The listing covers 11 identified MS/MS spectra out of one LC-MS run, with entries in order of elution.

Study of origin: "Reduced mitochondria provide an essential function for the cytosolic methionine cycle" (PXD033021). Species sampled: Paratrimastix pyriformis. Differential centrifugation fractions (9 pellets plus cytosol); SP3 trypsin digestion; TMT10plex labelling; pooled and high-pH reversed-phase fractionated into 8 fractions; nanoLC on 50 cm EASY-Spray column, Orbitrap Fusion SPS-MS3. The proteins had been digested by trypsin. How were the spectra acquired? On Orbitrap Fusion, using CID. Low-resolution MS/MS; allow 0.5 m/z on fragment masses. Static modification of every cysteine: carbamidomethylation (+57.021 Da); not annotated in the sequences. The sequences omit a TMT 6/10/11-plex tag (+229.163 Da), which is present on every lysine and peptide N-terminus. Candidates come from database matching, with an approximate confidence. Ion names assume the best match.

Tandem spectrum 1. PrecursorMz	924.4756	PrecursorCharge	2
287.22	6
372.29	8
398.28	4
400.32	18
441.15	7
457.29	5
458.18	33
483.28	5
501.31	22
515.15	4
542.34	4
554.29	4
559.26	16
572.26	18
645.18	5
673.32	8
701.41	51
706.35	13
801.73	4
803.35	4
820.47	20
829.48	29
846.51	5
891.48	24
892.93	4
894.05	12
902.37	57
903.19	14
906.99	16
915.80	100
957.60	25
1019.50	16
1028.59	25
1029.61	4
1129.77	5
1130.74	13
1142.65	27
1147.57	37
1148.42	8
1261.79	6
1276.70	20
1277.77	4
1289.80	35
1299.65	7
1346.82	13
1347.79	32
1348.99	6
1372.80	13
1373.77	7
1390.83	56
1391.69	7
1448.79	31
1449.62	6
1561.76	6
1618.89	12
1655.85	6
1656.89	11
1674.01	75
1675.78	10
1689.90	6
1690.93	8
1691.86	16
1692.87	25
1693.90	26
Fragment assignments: 287.22: b1; 372.29: a2; 400.32: b2; 441.15: y4-NH3; 458.18: y4; 483.28: b3-H2O; 501.31: b3; 542.34: y5-NH3; 554.29: b4-H2O; 559.26: y5; 572.26: b4; 701.41: b5; 706.35: y6; 803.35: y7-NH3; 820.47: y7; 829.48: b6; 891.48: y8; 915.80: prec-H2O^2; 957.60: b7; 1019.50: y9; 1028.59: b8; 1029.61: b8+i; 1142.65: b9; 1147.57: y10; 1148.42: y10+i; 1261.79: a10; 1276.70: y11; 1277.77: y11+i; 1289.80: b10; 1347.79: y12; 1372.80: b11-H2O; 1390.83: b11; 1391.69: b11+i; 1448.79: y13; 1449.62: y13+i; 1561.76: y14; 1655.85: b14-H2O; 1656.89: b14-NH3; 1674.01: b14
Candidates:
1. GLTAEQQANFTPADR (0.99)
Molecular formula: C76[13C]4H127N22[15N]O27; Taxon: Paratrimastix pyriformis

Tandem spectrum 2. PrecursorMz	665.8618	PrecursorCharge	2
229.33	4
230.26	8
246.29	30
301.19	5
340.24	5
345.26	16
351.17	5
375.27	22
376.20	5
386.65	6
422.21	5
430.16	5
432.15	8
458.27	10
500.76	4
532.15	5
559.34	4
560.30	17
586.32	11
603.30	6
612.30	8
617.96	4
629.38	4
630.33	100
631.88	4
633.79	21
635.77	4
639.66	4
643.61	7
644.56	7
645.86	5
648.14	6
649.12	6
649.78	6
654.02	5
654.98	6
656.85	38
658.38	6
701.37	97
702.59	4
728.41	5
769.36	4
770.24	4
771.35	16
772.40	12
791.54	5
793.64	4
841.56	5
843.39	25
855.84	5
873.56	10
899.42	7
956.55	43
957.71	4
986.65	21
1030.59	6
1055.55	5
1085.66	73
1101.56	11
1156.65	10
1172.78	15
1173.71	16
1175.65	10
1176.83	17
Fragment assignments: 246.29: y2; 345.26: b1; 375.27: y3; 376.20: y3+i; 458.27: b2; 559.34: y5; 586.32: b3; 612.30: y6-H2O; 630.33: y6; 656.85: prec-H2O^2; 701.37: b4; 728.41: y7-NH3; 843.39: b6; 873.56: y8; 956.55: b7; 957.71: b7+i; 986.65: y9; 1085.66: b8; 1156.65: b9
Candidates:
1. DLQDAALEAR (0.99)
Molecular formula: C53[13C]4H96N15[15N]O20; Taxon: Paratrimastix pyriformis

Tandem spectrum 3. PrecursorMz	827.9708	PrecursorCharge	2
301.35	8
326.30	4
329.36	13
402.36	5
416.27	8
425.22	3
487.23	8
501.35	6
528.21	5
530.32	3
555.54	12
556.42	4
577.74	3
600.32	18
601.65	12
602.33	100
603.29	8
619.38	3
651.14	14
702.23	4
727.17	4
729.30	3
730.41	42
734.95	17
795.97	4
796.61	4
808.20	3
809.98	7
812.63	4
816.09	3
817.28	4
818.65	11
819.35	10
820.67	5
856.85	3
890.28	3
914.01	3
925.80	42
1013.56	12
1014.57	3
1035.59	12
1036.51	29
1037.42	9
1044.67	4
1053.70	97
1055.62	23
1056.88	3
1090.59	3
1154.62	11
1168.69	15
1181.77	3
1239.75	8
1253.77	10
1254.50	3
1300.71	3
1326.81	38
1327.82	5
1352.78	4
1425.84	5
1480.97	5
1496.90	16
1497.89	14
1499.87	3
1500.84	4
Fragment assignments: 301.35: a1; 329.36: b1; 402.36: y3; 416.27: b2; 487.23: b3; 501.35: y4; 600.32: y5; 602.33: b4; 603.29: b4+i; 729.30: y6; 730.41: b5; 819.35: prec-H2O^2; 925.80: y8; 1035.59: y9-H2O; 1036.51: y9-NH3; 1037.42: y9-NH3+i; 1053.70: y9; 1055.62: b8; 1154.62: b9; 1168.69: y10; 1239.75: y11; 1253.77: b10; 1326.81: y12; 1327.82: y12+i; 1352.78: b11; 1480.97: b12
Candidates:
1. VSADQPVEVVVQR (0.99)
Molecular formula: C69[13C]4H124N19[15N]O23; Taxon: Paratrimastix pyriformis

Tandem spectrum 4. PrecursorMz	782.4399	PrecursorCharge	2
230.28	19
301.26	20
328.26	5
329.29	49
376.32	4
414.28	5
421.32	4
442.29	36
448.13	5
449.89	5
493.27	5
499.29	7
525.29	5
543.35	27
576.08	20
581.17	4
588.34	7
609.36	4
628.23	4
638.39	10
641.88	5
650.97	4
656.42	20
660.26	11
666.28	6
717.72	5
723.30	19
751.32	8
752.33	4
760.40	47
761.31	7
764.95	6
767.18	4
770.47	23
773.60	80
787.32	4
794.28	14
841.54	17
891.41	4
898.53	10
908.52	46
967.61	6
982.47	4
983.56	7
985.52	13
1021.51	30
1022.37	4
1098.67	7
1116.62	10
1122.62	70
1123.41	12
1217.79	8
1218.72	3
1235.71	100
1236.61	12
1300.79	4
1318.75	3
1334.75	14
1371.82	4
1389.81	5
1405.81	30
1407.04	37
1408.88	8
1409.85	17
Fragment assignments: 301.26: a1; 329.29: b1; 414.28: a2; 442.29: b2; 448.13: y4; 525.29: b3-H2O; 543.35: b3; 638.39: b4-H2O; 656.42: b4; 666.28: y6; 723.30: y7; 770.47: b5; 773.60: prec-H2O^2; 794.28: y8; 841.54: b6; 891.41: y9-NH3; 898.53: b7; 908.52: y9; 967.61: b8-H2O; 985.52: b8; 1021.51: y10; 1022.37: y10+i; 1098.67: b9-H2O; 1116.62: b9; 1122.62: y11; 1217.79: b10; 1218.72: b10+i; 1235.71: y12; 1236.61: y12+i; 1300.79: b11-H2O; 1318.75: b11; 1371.82: b12-H2O; 1389.81: b12
Candidates:
1. VITLNAGSMTTAR (0.99)
Molecular formula: C63[13C]4H119N18[15N]O21S; Taxon: Paratrimastix pyriformis

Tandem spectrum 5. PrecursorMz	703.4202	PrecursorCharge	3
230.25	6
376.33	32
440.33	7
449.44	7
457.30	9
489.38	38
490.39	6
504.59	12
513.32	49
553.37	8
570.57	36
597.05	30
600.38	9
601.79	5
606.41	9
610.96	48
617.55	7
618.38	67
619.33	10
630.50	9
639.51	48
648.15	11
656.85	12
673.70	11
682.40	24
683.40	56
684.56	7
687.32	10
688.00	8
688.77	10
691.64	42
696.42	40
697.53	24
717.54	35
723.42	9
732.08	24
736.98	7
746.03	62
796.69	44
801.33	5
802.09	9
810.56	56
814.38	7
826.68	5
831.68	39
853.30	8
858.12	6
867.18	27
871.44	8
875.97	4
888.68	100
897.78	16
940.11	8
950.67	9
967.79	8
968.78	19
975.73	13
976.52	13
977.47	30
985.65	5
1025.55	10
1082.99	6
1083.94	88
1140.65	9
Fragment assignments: 376.33: y1; 457.30: b3; 489.38: y2; 490.39: y2+i; 570.57: b4; 600.38: y3-H2O; 606.41: y9^2; 610.96: b10^2; 618.38: y3; 619.33: y3+i; 630.50: b11-H2O^2; 639.51: b11^2; 648.15: y10-H2O^2; 656.85: y10^2; 683.40: b5; 684.56: b5+i; 696.42: b12^2; 717.54: y4; 736.98: b13-H2O^2; 746.03: b13^2; 796.69: b6; 810.56: b14^2; 826.68: y13^2; 831.68: y5; 858.12: b15-H2O^2; 867.18: b15^2; 888.68: y6; 897.78: b7; 950.67: b8-H2O; 968.78: b8; 1025.55: y7; 1083.94: b9; 1140.65: y8
Candidates:
1. GGILIITADHGNVEIK (0.99)
Molecular formula: C89[13C]8H164N22[15N]2O27; Taxon: Paratrimastix pyriformis

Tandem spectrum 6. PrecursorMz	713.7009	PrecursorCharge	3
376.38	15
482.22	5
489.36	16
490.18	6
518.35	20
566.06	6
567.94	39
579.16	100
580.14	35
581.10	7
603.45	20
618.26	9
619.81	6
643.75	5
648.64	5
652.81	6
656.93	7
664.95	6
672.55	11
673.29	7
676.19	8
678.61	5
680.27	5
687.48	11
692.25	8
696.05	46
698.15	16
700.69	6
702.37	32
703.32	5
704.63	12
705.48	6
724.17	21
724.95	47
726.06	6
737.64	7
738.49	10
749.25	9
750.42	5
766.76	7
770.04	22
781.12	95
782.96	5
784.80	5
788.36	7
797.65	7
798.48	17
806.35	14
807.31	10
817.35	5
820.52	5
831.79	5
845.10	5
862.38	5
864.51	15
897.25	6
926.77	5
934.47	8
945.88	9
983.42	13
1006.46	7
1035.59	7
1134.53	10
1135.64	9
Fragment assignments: 482.22: y3; 518.35: b9^2; 567.94: b10^2; 579.16: y4; 580.14: y4+i; 603.45: b11^2; 692.25: y5; 696.05: b13^2; 724.17: b14^2; 749.25: y6; 750.42: y6+i; 781.12: b15^2; 788.36: y7-H2O; 806.35: y7; 934.47: y8; 983.42: b18^2; 1035.59: b9; 1134.53: b10; 1135.64: b10+i
Candidates:
1. SFASVDAAGVAQGGLPCFR (0.99)
Molecular formula: C91[13C]4H148N25[15N]O28S; Taxon: Paratrimastix pyriformis

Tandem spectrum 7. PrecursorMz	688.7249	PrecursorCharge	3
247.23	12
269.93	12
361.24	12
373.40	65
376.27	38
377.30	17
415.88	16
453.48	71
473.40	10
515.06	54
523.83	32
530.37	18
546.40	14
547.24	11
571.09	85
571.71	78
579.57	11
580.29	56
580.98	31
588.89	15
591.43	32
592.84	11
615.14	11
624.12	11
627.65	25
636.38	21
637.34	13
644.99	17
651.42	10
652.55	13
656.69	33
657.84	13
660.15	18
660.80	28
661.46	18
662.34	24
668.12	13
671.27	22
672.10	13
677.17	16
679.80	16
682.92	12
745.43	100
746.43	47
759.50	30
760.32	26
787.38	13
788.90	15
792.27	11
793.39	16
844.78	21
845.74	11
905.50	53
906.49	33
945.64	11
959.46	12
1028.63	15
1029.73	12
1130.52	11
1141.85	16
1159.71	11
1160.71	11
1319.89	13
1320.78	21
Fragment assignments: 373.40: y5^2; 376.27: y1; 453.48: y6^2; 515.06: b8-H2O^2; 523.83: b8^2; 580.29: b9^2; 591.43: y3; 651.42: b10-H2O^2; 682.92: prec-H2O^3; 745.43: y5; 746.43: y5+i; 759.50: b5; 905.50: y6; 906.49: y6+i; 959.46: b7; 1028.63: b8-H2O; 1029.73: b8-H2O+i; 1159.71: b9
Candidates:
1. VLAFVAESICPGSQK (0.99)
Molecular formula: C87[13C]8H156N20[15N]2O26S; Taxon: Paratrimastix pyriformis

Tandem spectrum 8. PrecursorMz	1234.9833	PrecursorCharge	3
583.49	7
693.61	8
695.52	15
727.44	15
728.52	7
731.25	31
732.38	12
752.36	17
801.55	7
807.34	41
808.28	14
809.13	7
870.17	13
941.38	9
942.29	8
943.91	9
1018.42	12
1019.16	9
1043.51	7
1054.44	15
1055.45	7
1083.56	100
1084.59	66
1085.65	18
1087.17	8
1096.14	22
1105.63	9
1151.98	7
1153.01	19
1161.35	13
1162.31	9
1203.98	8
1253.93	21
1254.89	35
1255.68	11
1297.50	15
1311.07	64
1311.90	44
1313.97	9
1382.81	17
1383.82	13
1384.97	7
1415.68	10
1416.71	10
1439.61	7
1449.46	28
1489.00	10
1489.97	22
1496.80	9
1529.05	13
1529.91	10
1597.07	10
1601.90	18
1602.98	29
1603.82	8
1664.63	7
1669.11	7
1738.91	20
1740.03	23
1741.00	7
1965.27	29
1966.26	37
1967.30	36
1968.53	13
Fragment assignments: 693.61: b5; 695.52: b11^2 or y20-H2O^3; 727.44: y7; 728.52: y7+i; 801.55: b13^2; 807.34: b6; 808.28: b6+i; 870.17: b14^2; 1018.42: b17^2; 1054.44: b18^2 or b9-H2O; 1083.56: y10; 1084.59: y10+i; 1161.35: b20^2; 1253.93: y12 or b22^2; 1311.07: b23^2; 1382.81: y13; 1383.82: y13+i; 1489.00: b26^2; 1496.80: y28-H2O^2; 1597.07: y15; 1601.90: b13; 1738.91: b14; 1740.03: b14+i; 1965.27: y19; 1966.26: y19+i
Candidates:
1. FASSANPPAMWVLHPAEATIEGIPCVPSLAALR (0.90)
Molecular formula: C165[13C]4H265N42[15N]O46S2; Taxon: Paratrimastix pyriformis

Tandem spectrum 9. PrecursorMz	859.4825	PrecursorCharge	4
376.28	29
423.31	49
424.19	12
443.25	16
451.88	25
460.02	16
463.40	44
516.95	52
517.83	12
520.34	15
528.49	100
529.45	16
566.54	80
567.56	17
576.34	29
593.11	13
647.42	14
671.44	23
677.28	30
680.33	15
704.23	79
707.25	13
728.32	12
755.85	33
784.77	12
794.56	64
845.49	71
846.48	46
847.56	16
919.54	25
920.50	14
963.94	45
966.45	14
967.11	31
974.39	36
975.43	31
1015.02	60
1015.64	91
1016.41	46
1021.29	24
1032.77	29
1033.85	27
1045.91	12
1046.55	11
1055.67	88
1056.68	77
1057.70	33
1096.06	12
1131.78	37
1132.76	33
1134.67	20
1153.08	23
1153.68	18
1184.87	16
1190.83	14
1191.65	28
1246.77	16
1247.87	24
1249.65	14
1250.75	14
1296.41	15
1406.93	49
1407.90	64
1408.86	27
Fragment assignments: 376.28: y1; 423.31: y6^2; 463.40: y2; 528.49: y8^2; 576.34: y3; 647.42: y4; 671.44: y12^2; 707.25: y13^2; 755.85: y14^2; 845.49: y6; 846.48: y6+i; 919.54: b6; 920.50: b6+i; 963.94: b15^2; 966.45: y18^2; 1015.02: y19^2; 1032.77: b7; 1055.67: y8; 1131.78: b8; 1132.76: b8+i; 1153.08: y21^2; 1190.83: b21^2; 1246.77: b9; 1406.93: b10
Candidates:
1. QFLSTLLVDCPPEPVPAASGAPLPTALSK (0.99)
Molecular formula: C151[13C]8H258N34[15N]2O45S; Taxon: Paratrimastix pyriformis

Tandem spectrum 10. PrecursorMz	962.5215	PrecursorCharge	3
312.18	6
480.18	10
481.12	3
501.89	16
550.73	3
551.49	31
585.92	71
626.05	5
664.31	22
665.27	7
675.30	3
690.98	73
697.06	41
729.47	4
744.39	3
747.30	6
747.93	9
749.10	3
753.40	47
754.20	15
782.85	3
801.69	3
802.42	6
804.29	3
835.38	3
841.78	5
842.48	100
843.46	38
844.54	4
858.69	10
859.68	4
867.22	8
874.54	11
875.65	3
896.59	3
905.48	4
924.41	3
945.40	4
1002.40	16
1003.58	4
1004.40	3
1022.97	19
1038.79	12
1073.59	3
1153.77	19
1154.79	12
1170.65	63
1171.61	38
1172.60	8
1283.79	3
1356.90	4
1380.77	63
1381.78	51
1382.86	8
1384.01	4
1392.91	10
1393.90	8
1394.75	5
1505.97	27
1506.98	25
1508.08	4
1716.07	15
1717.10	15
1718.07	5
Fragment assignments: 501.89: y10^2; 585.92: y12^2; 675.30: y7; 690.98: y14^2; 697.06: b12^2; 729.47: b5; 753.40: b13^2; 782.85: y16^2; 804.29: y8; 842.48: b6; 843.46: b6+i; 858.69: b15^2 or y18-NH3^2; 867.22: y18^2; 905.48: y9; 924.41: y19^2; 1002.40: y10; 1003.58: y10+i; 1022.97: y21^2; 1038.79: b8; 1073.59: y11; 1153.77: b9; 1154.79: b9+i; 1170.65: y12; 1171.61: y12+i; 1283.79: y13; 1380.77: y14; 1381.78: y14+i; 1392.91: b12; 1393.90: b12+i; 1505.97: b13; 1506.98: b13+i; 1716.07: b15; 1717.10: b15+i
Candidates:
1. DLTLGIPVDPAALPIPAPTEDDAAGAR (0.99)
Molecular formula: C125[13C]4H210N31[15N]O42; Taxon: Paratrimastix pyriformis

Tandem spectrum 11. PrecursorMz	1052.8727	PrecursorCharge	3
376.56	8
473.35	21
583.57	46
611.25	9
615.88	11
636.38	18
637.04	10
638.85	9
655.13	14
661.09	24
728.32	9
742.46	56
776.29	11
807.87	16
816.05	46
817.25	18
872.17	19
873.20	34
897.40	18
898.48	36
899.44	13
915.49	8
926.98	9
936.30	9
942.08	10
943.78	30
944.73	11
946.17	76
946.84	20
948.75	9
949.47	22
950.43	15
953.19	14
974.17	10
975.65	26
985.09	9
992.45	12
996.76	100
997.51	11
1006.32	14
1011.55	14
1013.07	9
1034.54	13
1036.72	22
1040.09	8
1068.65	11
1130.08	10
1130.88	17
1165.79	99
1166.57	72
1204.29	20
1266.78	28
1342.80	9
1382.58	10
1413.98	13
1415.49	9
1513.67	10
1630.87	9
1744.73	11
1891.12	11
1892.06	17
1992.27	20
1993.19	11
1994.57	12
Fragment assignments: 376.56: y4^2 or y1; 473.35: y2; 583.57: y8^2; 636.38: y3; 661.09: b10^2; 742.46: b11^2; 816.05: b12^2; 898.48: y5; 899.44: y5+i; 946.17: b14^2; 996.76: b15^2; 1011.55: y6; 1068.65: y7; 1130.08: b18^2; 1165.79: y8; 1266.78: y9; 1342.80: b21^2; 1413.98: y10; 1630.87: b12; 1891.12: b14
Candidates:
1. GELFTNDAQDYFLFTPGLFDYPK (0.99)
Molecular formula: C145[13C]8H216N28[15N]2O42; Taxon: Paratrimastix pyriformis